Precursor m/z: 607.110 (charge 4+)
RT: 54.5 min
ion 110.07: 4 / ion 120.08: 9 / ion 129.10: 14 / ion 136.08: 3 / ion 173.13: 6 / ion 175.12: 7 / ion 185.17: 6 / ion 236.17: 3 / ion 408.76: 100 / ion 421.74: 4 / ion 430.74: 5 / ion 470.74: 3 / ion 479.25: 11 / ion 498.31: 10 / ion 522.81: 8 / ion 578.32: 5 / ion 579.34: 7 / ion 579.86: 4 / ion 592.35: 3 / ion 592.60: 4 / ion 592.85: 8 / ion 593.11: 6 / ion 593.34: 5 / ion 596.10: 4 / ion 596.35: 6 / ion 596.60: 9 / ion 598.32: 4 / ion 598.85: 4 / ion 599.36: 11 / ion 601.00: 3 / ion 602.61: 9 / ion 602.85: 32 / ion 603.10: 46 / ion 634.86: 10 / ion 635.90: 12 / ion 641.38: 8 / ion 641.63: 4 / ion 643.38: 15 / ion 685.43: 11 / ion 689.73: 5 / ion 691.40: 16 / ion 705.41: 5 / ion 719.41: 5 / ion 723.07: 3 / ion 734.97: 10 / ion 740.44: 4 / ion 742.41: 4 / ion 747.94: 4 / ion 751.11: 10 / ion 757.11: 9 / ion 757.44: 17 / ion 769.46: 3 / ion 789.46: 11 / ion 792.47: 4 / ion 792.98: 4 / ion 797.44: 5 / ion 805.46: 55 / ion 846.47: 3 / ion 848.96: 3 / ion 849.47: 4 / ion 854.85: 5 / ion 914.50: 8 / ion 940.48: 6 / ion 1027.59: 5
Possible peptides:
* RLVEMGRDVVILLDSLTRLAR (99%)
Modified residues: none
Elemental formula: C105H189N33O30S
Theoretical neutral mass: 2424.3999 Da
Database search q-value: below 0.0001
From protein: Transcription termination factor Rho (rho, B2UR37)
Location: 309-329
Organism: Akkermansia muciniphila
Precursor neutral mass: 2424.411 Da
Fragment matches:
ion 110.07: 4 n/a / ion 120.08: 9 n/a / ion 129.10: 14 n/a / ion 136.08: 3 n/a / ion 173.13: 6 n/a / ion 175.12: 7 y(1)+ / ion 185.17: 6 n/a / ion 236.17: 3 n/a / ion 408.76: 100 y(7)++ / ion 421.74: 4 b(7)++ / ion 430.74: 5 n/a / ion 470.74: 3 b(8)-NH3++ / ion 479.25: 11 b(8)++ / ion 498.31: 10 b(4)+ / ion 522.81: 8 y(9)++ / ion 578.32: 5 b(10)++ / ion 579.34: 7 n/a / ion 579.86: 4 n/a / ion 592.35: 3 n/a / ion 592.60: 4 n/a / ion 592.85: 8 n/a / ion 593.11: 6 n/a / ion 593.34: 5 n/a / ion 596.10: 4 n/a / ion 596.35: 6 n/a / ion 596.60: 9 n/a / ion 598.32: 4 n/a / ion 598.85: 4 n/a / ion 599.36: 11 y(5)-NH3+ / ion 601.00: 3 n/a / ion 602.61: 9 p-H2O++++ / ion 602.85: 32 p-NH3++++ / ion 603.10: 46 p-NH3++++ M+1 / ion 634.86: 10 b(11)++ / ion 635.90: 12 y(11)++ / ion 641.38: 8 n/a / ion 641.63: 4 n/a / ion 643.38: 15 y(17)+++ / ion 685.43: 11 y(12)++ / ion 689.73: 5 b(18)+++ / ion 691.40: 16 b(12)++ / ion 705.41: 5 n/a / ion 719.41: 5 y(19)+++ / ion 723.07: 3 n/a / ion 734.97: 10 y(13)++ / ion 740.44: 4 n/a / ion 742.41: 4 n/a / ion 747.94: 4 b(13)++ / ion 751.11: 10 b(20)+++ / ion 757.11: 9 y(20)+++ / ion 757.44: 17 y(20)+++ M+1 / ion 769.46: 3 n/a / ion 789.46: 11 n/a / ion 792.47: 4 y(14)++ / ion 792.98: 4 n/a / ion 797.44: 5 n/a / ion 805.46: 55 b(14)++ / ion 846.47: 3 n/a / ion 848.96: 3 n/a / ion 849.47: 4 n/a / ion 854.85: 5 n/a / ion 914.50: 8 y(8)-NH3+ / ion 940.48: 6 b(8)-NH3+ / ion 1027.59: 5 y(9)-NH3+

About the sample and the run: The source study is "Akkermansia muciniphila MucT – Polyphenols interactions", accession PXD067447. The specimen is from Akkermansia muciniphila ATCC BAA-835. Experimental condition: strain: MucT (ATCC BAA-835); material: cells; medium: basal medium; treatment: vehicle control; time: 21 h. Enzyme used for proteolysis: trypsin. Measured on Orbitrap Exploris 480 (HCD).